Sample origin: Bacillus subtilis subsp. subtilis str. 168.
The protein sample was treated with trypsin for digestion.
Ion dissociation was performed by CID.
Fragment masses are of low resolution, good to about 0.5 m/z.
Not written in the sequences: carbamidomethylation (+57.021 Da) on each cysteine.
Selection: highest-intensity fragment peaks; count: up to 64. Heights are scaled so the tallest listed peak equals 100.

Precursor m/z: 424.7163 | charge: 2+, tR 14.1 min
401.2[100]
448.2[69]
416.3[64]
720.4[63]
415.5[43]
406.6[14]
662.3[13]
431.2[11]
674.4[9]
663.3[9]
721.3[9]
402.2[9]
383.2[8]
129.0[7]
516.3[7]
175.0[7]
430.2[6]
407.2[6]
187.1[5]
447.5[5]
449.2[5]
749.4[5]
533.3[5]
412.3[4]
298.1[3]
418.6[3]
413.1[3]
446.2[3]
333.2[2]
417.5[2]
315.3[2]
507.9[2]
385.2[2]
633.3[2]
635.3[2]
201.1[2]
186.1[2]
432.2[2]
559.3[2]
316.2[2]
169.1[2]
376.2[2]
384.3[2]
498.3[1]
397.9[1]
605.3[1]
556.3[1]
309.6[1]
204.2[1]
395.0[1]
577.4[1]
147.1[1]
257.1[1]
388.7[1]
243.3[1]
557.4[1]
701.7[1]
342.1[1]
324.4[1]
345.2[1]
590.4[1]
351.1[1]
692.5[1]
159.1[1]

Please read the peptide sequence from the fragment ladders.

For precursor m/z 424.7163 and charge 2+: neutral mass 847.418 Da.

y-ion series, C-terminus onward, starting at 19.018 (water plus a proton):
y1 175.0: +156.0 = R
y3 401.2: +226.2 = tentatively E + P, or L/I + L/I, order unknown
y4 516.3: +115.1 = D
y5 663.3: +147.0 = F
y6 720.4: +57.1 = G
Step from the last y ion to MH+: 128.0 = K/Q

b-ion series, N-terminus onward, starting at 1.007 (a proton):
b(n) 333.2: +332.2 = a stretch of undetermined residues
b(n) 448.2: +115.0 = D
b(n) 674.4: +226.2 = tentatively E + P, or L/I + L/I, order unknown
Going from the last b ion to the whole peptide (MH+ minus water): 156.0 = R

Sequence with mass gaps: (K/Q)GFD[226.2 Da]R.

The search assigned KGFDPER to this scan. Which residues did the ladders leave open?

PE weighs 226.095, for the gap of 226.2.
Total: 847.419 Da calculated, 847.418 Da from the precursor.

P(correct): 0.99
Fragment ions: 175.0 [y1], 315.3 [b3-H2O], 333.2 [b3], 383.2 [y3-H2O], 384.3 [y3-H2O iso1], 401.2 [y3], 402.2 [y3 iso1], 415.5 [prec-H2O²⁺], 430.2 [b4-H2O], 431.2 [b4-NH3], 432.2 [b4-NH3 iso1], 448.2 [b4], 449.2 [b4 iso1], 516.3 [y4], 663.3 [y5], 674.4 [b6], 720.4 [y6], 721.3 [y6 iso1]